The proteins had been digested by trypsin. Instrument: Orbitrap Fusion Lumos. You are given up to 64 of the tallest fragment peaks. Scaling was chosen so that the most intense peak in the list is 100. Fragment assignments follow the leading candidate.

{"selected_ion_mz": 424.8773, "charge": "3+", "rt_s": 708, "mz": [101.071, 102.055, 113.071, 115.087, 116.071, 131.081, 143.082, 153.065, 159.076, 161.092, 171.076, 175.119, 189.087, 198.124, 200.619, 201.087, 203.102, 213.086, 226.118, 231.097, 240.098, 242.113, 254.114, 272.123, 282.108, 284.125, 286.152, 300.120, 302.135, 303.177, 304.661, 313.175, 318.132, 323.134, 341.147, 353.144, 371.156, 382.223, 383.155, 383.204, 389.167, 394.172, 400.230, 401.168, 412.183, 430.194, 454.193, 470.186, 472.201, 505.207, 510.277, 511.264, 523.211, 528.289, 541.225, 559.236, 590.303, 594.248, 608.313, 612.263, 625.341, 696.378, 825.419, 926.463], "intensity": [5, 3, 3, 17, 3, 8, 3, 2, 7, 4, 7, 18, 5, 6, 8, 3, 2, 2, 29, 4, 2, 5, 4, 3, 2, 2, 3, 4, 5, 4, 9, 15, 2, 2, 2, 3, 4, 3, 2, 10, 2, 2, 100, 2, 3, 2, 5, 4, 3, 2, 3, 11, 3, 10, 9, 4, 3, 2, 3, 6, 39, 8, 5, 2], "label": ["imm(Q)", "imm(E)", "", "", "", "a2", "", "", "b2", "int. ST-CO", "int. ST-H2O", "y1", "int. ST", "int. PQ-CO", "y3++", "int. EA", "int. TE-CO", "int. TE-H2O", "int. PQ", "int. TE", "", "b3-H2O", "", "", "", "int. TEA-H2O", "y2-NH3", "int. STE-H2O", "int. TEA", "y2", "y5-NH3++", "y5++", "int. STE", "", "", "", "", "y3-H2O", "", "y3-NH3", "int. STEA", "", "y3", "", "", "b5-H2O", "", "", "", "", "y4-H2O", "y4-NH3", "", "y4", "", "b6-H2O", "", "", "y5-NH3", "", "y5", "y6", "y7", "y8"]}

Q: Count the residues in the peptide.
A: A total of 12 residues.

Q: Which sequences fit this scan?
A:
  ASTSTEAPQPQR | 99%

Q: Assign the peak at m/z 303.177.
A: The peak at m/z 303.177 belongs to y2, i.e. the last 2 residues (QR), charge 1+.